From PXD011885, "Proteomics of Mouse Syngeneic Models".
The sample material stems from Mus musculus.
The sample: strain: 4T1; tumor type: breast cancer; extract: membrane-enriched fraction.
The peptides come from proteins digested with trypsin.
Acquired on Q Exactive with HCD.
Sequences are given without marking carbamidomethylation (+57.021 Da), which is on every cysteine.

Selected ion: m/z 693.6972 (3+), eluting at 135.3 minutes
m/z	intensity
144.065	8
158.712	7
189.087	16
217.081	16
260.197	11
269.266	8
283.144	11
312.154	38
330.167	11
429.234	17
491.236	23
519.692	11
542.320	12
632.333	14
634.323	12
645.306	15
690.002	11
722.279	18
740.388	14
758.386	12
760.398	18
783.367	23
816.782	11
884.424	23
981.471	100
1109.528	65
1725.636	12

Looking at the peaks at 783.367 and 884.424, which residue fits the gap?
Spacing 101.057 -> threonine (T), residue mass 101.048.

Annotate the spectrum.
y2 260.20; y6 783.37; y7 884.42; y8 981.47; y8^2 491.24; y10 1109.53; b2 217.08; b3 330.17; b6 645.31; b7 758.39; b3-H2O 312.15; b7-H2O 740.39; a2 189.09; ITDV internal 429.23; PTYMND internal 722.28

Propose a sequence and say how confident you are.
DTITDVLLVGAPTYMNDLK 99%

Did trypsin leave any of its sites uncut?
The peptide contains none.